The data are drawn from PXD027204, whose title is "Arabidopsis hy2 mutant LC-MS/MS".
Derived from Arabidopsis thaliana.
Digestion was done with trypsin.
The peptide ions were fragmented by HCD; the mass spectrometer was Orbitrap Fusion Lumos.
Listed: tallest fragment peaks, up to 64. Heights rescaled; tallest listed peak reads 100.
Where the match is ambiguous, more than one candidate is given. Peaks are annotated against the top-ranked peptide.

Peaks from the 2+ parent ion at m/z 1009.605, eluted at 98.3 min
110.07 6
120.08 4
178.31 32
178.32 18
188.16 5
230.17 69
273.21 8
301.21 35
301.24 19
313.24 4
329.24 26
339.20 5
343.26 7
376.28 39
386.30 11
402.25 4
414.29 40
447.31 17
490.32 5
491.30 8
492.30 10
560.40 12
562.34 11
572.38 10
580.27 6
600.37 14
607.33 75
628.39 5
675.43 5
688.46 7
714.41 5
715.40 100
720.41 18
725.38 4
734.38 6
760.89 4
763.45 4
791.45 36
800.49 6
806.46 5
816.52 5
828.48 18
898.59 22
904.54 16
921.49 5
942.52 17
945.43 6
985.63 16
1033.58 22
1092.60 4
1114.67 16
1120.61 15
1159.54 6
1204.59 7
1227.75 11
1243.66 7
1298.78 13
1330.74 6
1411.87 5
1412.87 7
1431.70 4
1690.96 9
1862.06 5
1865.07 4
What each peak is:
* 376.28 = y1 +K[TMT6plex]
* 447.31 = y2 +A
* 560.40 = y3 +L
* 688.46 = y4 +Q
* 898.59 = y6 +PL
* 985.63 = y7 +S
* 1114.67 = y8 +E
* 1227.75 = y9 +I
* 1298.78 = y10 +A
* 1411.87 = y11 +I
* 329.24 = b1 +[TMT6plex]-V
* 492.30 = b2 +Y
* 607.33 = b3 +D
* 720.41 = b4 +I
* 791.45 = b5 +A
* 904.54 = b6 +I
* 1033.58 = b7 +E
* 1120.61 = b8 +S
* 1330.74 = b10 +PL
* 301.24 = a1
* 763.45 = a5
* 339.20 = internal-PLQ
* 230.17 = intact tag
* 1412.87 = y11+i
Hits:
* [TMT6plex]-VYDIAIESPLQLAK[TMT6plex], probability 0.99
Molecular formula: C88[13C]8H158N18[15N]2O26; Theoretical neutral mass: 2017.1865 Da; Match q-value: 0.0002; Order not fixed by the main ion series: P9-L10
Looks chimeric with: [TMT6plex]-IFVGGLPPTLTDEEFR/2 at m/z 1010.55, with b2 490.32, y4 580.27, b6 816.52, y10 1204.59, y13 1431.70